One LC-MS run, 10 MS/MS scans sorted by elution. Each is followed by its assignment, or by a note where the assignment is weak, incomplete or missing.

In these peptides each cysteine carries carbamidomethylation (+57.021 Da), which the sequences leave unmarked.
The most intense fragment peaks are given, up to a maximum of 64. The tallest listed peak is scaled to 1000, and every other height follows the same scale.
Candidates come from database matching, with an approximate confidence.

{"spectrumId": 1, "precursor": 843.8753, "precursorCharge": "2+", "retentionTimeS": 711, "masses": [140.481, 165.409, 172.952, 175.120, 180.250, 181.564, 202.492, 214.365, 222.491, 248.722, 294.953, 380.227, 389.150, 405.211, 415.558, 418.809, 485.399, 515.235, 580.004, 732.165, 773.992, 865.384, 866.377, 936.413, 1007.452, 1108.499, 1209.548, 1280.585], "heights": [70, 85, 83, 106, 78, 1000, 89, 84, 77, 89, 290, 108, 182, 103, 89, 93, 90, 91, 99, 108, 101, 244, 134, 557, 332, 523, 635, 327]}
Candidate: SSMTATTAANSNSNSSR, probability 90%
Peak assignments: {"y12": 1209.548, "b10": 936.413, "y11": 1108.499, "y10": 1007.452, "y13": 1280.585, "y8": 865.384, "b4-H2O": 389.150, "y1": 175.120}

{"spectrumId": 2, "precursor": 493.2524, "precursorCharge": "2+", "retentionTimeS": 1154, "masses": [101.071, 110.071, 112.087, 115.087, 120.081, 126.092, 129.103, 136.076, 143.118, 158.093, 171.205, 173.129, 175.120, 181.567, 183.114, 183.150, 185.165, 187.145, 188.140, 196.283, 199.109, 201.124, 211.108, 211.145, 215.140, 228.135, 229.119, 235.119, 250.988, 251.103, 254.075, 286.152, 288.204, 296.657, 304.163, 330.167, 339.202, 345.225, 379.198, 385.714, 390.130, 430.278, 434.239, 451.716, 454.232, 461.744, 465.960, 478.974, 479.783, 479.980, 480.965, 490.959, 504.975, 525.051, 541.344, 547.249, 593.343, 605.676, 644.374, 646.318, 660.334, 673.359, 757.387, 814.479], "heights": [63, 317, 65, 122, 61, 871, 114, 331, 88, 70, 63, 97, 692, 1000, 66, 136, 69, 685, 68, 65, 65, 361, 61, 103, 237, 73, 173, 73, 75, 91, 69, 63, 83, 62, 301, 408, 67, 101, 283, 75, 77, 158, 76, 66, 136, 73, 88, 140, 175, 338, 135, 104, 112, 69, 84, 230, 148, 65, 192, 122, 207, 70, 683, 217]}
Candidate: VEPLQDER, probability 85%
Peak assignments: {"y1": 175.120, "y6": 757.387, "a2": 201.124, "y2": 304.163, "y6^2+": 379.198, "y4": 547.249, "y5": 660.334, "b2": 229.119, "internal PLQD": 454.232, "y1-NH3": 158.093, "internal PLQ": 339.202, "imm(R-NH3)": 112.087, "imm(Q)": 101.071, "y2-H2O": 286.152, "b2-H2O": 211.108}

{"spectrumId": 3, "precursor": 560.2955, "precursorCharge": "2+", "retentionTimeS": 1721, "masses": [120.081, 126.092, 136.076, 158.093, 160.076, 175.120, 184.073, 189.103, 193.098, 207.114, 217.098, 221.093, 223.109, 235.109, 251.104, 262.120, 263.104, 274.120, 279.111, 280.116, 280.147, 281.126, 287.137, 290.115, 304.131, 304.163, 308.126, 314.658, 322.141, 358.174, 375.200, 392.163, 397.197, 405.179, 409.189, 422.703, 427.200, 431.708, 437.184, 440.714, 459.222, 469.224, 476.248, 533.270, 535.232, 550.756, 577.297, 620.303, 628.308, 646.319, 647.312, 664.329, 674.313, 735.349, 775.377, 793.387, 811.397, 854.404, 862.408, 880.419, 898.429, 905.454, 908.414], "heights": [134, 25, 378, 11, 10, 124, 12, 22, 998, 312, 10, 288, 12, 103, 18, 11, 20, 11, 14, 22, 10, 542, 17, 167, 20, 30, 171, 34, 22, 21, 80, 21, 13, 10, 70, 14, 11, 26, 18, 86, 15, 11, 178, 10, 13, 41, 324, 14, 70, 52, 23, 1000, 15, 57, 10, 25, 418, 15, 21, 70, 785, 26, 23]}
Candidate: unassigned

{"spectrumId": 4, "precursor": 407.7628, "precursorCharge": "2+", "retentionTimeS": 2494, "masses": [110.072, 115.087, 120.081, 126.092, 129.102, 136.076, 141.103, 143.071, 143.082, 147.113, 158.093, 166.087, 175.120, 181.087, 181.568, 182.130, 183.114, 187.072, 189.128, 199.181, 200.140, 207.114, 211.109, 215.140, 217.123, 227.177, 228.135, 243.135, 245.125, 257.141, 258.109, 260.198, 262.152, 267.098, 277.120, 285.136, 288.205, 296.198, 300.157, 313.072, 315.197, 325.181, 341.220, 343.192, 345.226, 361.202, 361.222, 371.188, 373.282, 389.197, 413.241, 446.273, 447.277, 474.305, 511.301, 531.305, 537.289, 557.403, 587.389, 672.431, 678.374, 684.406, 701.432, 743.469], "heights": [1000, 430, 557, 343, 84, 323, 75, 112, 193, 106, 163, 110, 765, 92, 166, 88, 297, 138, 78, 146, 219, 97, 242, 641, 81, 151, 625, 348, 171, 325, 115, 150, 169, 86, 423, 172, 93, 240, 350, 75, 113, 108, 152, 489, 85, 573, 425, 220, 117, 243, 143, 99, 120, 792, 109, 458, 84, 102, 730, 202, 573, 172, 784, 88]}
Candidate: INILVSR, probability 98%
Peak assignments: {"y4": 474.305, "y6": 701.432, "y1": 175.120, "y5": 587.389, "b2": 228.135, "y3": 361.222, "b2-NH3": 211.109, "a2": 200.140, "y6-NH3": 684.406, "y2-NH3": 245.125, "y2": 262.152, "y1-NH3": 158.093, "b3": 341.220}

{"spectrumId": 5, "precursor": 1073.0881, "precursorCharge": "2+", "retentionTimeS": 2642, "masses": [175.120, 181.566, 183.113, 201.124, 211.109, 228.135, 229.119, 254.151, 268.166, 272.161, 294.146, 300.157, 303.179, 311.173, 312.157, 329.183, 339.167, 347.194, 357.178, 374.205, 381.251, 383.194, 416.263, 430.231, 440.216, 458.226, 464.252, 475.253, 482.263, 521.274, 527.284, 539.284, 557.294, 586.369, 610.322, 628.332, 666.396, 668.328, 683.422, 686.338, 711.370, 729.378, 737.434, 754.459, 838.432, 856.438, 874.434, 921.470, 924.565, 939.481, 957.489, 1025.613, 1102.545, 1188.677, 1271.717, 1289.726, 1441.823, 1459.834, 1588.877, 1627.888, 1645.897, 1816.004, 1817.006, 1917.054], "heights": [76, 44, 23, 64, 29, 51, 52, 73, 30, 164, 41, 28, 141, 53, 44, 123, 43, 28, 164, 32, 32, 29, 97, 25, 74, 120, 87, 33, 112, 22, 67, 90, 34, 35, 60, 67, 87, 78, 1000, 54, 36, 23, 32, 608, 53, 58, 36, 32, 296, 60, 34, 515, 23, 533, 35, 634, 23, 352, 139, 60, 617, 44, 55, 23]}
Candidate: not identified

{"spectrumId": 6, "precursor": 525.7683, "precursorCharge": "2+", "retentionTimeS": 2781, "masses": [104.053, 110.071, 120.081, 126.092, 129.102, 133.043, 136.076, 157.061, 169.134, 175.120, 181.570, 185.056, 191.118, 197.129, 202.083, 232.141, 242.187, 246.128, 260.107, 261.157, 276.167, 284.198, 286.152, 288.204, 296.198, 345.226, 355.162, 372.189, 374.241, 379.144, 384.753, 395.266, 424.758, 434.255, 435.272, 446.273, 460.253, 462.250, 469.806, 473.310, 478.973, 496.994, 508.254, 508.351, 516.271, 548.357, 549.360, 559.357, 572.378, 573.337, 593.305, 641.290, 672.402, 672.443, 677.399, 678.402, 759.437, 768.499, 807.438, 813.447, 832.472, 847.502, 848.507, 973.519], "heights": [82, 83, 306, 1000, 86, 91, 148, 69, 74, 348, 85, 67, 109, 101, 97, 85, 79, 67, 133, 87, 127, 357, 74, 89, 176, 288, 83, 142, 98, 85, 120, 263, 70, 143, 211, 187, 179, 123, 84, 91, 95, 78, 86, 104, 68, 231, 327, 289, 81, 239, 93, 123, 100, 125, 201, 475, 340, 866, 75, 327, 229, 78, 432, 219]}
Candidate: M[Oxidation]SKDIDGIR, probability 80%
Peak assignments: {"y1": 175.120, "y3": 345.226, "y5": 573.337, "y4": 460.253, "y2": 288.204, "imm(M)": 104.053}

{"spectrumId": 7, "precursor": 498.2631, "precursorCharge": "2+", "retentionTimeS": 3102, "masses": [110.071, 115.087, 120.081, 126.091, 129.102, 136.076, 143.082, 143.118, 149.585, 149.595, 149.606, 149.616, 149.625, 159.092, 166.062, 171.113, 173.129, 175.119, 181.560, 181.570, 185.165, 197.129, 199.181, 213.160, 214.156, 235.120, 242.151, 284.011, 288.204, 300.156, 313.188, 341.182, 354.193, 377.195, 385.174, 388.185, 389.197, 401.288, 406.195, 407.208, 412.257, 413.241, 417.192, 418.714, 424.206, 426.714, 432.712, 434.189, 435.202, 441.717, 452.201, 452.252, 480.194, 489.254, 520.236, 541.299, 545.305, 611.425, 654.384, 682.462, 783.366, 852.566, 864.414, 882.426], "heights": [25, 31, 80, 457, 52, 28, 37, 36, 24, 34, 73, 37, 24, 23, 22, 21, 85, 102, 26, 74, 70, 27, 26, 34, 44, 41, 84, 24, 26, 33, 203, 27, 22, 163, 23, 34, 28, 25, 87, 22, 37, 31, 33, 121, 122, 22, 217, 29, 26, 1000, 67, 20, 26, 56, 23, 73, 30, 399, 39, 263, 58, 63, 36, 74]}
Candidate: unidentified

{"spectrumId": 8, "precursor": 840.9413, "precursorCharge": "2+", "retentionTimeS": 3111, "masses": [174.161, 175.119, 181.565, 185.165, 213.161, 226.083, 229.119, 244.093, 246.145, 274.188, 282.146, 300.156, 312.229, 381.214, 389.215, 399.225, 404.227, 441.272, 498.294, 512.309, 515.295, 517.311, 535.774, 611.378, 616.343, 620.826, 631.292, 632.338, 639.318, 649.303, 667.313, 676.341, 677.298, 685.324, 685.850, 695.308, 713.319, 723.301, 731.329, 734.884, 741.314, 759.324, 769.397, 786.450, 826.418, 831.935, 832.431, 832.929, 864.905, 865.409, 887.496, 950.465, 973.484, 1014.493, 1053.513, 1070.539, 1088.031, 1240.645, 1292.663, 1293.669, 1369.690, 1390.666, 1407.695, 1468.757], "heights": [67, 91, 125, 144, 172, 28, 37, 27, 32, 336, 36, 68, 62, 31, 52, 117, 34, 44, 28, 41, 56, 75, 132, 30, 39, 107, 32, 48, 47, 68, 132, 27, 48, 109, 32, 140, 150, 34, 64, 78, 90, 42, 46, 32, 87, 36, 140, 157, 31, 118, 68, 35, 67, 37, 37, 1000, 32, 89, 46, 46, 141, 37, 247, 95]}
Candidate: unassigned

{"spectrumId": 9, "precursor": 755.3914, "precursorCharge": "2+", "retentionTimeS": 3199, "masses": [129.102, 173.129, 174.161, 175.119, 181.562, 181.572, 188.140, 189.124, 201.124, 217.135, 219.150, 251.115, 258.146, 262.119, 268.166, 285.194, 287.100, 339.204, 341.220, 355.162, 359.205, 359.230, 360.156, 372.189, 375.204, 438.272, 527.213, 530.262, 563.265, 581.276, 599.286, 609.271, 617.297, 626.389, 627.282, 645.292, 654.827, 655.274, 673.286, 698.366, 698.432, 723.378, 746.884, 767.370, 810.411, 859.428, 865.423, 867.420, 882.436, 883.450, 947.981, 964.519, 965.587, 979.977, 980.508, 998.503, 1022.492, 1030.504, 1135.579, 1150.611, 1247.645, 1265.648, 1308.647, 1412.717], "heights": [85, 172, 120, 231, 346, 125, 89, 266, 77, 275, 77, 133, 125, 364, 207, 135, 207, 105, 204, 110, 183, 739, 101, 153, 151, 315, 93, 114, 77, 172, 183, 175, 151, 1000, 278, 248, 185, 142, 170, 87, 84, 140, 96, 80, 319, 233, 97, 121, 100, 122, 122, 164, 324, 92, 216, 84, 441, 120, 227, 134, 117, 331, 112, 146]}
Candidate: FNILYSQK[Acetyl]DPSR, probability 90%
Peak assignments: {"y8": 1022.492, "b2": 262.119, "y7": 859.428, "y1": 175.119, "y9": 1135.579, "y3": 359.205, "b3": 375.204, "precursor-NH3^2+": 746.884}

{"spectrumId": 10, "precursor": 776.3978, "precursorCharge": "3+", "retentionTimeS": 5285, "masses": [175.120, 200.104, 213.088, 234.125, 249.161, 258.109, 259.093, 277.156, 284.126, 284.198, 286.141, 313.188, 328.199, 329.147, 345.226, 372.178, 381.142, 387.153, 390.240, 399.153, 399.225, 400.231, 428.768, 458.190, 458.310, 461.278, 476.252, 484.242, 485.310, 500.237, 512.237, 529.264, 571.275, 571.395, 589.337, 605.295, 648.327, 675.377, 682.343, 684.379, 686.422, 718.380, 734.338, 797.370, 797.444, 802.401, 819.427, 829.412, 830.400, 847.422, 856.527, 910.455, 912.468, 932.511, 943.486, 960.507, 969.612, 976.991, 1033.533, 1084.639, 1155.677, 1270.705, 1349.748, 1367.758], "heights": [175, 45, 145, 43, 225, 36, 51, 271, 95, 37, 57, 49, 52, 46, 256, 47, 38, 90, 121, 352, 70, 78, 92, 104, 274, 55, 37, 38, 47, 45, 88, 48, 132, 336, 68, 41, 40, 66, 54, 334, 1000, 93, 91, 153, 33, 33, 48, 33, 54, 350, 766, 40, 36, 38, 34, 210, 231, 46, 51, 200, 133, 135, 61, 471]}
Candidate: no peptide assigned

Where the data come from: The sample derives from Saccharomyces cerevisiae. Conditions of this sample: material: cells; medium: medium lacking leucine and uracil. Peptides were generated by digestion with trypsin. The peptide ions were fragmented by HCD; the mass spectrometer was Orbitrap Eclipse.